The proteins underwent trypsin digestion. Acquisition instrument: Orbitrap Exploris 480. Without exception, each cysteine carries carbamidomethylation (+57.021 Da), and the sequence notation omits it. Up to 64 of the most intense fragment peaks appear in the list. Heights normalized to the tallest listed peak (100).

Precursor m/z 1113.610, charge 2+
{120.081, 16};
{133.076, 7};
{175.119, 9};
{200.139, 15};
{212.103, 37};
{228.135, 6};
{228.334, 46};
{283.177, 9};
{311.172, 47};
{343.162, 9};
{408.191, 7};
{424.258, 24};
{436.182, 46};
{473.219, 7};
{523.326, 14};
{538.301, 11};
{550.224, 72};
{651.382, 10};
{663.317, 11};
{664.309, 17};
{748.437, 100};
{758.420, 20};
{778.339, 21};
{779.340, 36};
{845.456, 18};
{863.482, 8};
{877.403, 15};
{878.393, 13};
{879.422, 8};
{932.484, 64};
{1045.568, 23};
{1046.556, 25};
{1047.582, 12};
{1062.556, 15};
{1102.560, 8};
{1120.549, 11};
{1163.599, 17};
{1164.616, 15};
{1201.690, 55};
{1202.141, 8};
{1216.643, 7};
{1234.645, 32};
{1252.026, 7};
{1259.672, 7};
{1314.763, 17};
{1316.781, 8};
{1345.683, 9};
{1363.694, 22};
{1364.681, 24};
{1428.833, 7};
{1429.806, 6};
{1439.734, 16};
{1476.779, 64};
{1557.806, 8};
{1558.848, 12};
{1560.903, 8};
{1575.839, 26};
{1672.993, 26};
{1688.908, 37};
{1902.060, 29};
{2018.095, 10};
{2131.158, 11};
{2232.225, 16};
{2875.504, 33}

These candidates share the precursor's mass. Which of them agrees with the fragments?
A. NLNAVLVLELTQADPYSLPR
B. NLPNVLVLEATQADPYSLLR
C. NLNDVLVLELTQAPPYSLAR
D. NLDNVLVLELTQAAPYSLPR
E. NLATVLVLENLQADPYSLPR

Answer B: NLPNVLVLEATQADPYSLLR. Matches (b and y ions) = 2 for A, 13 for B, 2 for C, 3 for D and 2 for E.

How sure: near certain, 98%
What each peak is:
mz,ion
175.119,y1
200.139,a2
228.135,b2
311.172,int. PNV
424.258,int. LPNV
523.326,int. PNVLV
538.301,b5
651.382,b6
748.437,y6
845.456,y7-18
1047.582,y19-18^2+
1062.556,y9
1163.599,y10
1216.643,y11-18
1234.645,y11
1345.683,y12-18
1363.694,y12
1476.779,y13
1557.806,b15-18
1575.839,b15
1688.908,y15
1902.060,y17